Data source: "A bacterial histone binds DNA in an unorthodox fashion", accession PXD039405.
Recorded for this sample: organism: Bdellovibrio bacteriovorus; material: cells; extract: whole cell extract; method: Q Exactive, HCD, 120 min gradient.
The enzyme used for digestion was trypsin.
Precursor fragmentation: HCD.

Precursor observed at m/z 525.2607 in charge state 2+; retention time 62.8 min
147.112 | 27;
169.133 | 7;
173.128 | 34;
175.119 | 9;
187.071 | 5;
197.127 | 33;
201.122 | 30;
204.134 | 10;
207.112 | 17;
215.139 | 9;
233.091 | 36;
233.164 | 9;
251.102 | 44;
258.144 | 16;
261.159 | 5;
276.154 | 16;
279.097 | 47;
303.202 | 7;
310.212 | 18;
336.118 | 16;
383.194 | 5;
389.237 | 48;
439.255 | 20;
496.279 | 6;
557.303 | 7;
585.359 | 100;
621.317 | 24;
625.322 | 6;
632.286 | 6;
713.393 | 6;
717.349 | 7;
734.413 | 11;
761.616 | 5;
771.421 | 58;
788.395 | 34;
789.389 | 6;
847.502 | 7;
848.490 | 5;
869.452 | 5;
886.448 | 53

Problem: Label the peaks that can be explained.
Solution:
* 147.112 = y1 +K
* 276.154 = y2 +E
* 389.237 = y3 +L
* 585.359 = y5 +PV
* 771.421 = y7 +GE
* 886.448 = y8 +D
* 279.097 = b2 +YD
* 336.118 = b3 +G
* 258.144 = y2-H2O
* 251.102 = a2
* 169.133 = internal-PV-CO
* 187.071 = internal-GE
* 197.127 = internal-PV
* 310.212 = internal-PVL
* 383.194 = internal-GEPV
* 439.255 = internal-EPVL

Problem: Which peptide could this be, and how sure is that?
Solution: YDGEPVLEK [99%]